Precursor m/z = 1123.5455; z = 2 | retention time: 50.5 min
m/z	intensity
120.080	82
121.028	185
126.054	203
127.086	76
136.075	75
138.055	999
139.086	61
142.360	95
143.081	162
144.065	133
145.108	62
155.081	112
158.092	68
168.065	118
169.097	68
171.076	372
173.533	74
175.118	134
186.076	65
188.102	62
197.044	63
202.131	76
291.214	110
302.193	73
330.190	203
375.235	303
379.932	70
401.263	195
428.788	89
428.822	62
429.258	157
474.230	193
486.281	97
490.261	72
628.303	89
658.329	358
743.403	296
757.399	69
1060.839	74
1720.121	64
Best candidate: (itraq4)-GQVGGDVNVEM(ox)DAAPGVDLSR (confidence 99%)
Precursor mass error: -0.1 ppm | Share of listed intensity explained: 37% | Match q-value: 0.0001 | Species: Homo sapiens | Order not fixed by the main ion series: G5-D6, N8-A14, P15-V17, L19-S20
Fragment matches: 145.11 -> intact tag; 158.09 -> y1-NH3; 175.12 -> y1; 202.13 -> b1; 302.19 -> a2; 330.19 -> b2; 375.24 -> y3; 401.26 -> a3; 429.26 -> b3; 486.28 -> b4; 490.26 -> y4; 658.33 -> b6; 743.40 -> y7; 757.40 -> b7

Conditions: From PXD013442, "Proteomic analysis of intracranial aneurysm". The sample under study is from Homo sapiens. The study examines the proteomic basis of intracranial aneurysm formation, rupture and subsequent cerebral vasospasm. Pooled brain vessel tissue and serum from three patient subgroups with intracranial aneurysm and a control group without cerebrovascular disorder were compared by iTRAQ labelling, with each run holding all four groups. The sample: material: brain vessel tissue; groups in itraq mix: control and three intracranial aneurysm subgroups (pooled). Proteins were subjected to digestion with trypsin. Precursors were fragmented using HCD; instrument: LTQ Orbitrap.